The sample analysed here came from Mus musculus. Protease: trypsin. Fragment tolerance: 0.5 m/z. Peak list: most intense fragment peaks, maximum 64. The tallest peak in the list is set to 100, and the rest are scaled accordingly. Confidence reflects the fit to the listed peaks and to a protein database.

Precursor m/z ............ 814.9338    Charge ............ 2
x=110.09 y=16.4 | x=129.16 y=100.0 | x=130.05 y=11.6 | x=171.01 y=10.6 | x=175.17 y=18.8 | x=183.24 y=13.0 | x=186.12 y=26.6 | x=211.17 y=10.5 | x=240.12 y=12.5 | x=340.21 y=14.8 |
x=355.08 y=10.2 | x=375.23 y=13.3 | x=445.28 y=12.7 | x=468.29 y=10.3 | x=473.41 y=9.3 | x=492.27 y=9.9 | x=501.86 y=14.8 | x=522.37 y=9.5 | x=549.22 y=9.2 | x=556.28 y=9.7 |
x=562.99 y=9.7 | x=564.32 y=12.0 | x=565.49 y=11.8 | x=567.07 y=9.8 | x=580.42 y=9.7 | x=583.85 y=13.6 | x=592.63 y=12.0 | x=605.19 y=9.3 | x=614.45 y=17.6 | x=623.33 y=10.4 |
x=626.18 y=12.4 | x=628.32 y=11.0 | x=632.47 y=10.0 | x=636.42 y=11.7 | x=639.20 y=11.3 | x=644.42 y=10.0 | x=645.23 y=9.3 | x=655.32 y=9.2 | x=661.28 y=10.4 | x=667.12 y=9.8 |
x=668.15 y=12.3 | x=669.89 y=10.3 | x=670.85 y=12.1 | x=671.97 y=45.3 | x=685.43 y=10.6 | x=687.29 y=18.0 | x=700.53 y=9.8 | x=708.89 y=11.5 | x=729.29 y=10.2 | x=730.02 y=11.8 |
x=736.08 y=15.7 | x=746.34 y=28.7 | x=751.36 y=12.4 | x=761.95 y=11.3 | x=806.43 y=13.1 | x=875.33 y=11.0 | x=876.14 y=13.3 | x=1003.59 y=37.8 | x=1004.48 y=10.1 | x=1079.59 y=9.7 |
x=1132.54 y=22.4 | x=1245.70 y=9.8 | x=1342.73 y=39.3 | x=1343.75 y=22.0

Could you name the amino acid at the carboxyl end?
Arginine (R).

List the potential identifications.
TGKPLEKENQESLR
Certainty: 99%

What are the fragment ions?
y1 = 175.17, y3 = 375.23, y5 = 632.47, y6 = 746.34, y7 = 875.33, y8 = 1003.59, y9 = 1132.54, y9++ = 567.07, y10 = 1245.70, y10++ = 623.33, y11 = 1342.73, y11++ = 671.97, y12++ = 736.08, y8 13C = 1004.48, y11 13C = 1343.75

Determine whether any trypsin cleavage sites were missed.
1 left uncut: after K7.

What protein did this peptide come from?
Nestin (Nes, Q6P5H2), residues 827 to 840.

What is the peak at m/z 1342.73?
m/z 1342.73 is identified as y11, representing the last 11 residues (PLEKENQESLR), charge 1+.